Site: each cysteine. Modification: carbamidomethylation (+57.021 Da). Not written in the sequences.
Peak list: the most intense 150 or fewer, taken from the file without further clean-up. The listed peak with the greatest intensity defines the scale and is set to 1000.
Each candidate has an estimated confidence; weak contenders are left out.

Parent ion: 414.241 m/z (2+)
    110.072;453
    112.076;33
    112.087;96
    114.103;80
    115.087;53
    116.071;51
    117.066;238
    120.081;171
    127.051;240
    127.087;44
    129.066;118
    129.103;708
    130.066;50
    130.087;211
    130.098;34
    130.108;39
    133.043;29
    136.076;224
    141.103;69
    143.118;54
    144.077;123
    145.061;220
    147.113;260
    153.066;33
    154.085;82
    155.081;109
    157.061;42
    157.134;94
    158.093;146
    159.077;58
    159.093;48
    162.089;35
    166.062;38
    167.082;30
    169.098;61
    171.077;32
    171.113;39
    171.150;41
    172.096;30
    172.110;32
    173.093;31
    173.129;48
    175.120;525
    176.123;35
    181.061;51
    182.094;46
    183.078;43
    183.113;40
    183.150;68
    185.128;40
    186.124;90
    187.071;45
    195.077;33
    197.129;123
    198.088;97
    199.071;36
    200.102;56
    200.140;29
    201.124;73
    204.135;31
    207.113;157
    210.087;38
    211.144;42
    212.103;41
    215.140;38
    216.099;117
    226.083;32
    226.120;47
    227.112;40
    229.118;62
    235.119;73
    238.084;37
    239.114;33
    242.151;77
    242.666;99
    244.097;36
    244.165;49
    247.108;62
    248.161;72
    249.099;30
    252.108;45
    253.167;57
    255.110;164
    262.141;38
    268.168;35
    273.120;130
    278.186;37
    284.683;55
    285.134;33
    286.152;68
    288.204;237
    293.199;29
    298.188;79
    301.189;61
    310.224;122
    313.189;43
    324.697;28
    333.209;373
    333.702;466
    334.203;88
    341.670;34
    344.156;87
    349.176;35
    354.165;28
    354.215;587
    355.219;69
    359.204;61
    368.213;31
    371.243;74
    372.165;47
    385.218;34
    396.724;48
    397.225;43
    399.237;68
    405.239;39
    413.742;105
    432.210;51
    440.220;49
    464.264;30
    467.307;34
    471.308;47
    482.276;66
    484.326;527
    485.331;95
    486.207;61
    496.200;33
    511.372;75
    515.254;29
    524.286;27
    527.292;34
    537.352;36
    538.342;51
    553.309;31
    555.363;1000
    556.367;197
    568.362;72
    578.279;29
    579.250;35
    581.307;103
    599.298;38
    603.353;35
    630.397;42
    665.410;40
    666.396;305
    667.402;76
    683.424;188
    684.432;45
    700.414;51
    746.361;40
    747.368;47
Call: GSAGLPGLR 95%
Mods: none
Elemental formula: C35H62N12O11
Monoisotopic mass: 826.4661 Da
Protein's organism: Homo sapiens
Neutral mass: 826.467 Da
Order taken from the database: G1-S2, L5-G7
Fragment annotation: 112.087: immonium R-NH3, 117.066: a2, 127.051: b2-H2O, 145.061: b2, 158.093: y1-NH3, 175.120: y1, 176.123: y1 M+1, 198.088: b3-H2O, 216.099: b3, 242.151: internal-AGL, 255.110: b4-H2O, 268.168: internal-GLP, 273.120: b4, 278.186: y5++, 288.204: y2, 333.702: y7-NH3++, 334.203: y7-NH3++ M+1, 405.239: parent-H2O++, 538.342: y5-NH3, 555.363: y5, 556.367: y5 M+1, 666.396: y7-NH3, 667.402: y7-NH3 M+1, 683.424: y7, 684.432: y7 M+1

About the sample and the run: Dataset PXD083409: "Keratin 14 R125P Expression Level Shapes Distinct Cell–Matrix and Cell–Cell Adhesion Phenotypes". The sample was obtained from Homo sapiens. Recorded for this sample: material: integrin adhesion complexes from keratinocytes; time: 72 h culture; extract: DTBP-crosslinked integrin adhesion complex isolation, in-gel trypsin digestion. The proteins underwent trypsin digestion. Data were collected on Q Exactive HF.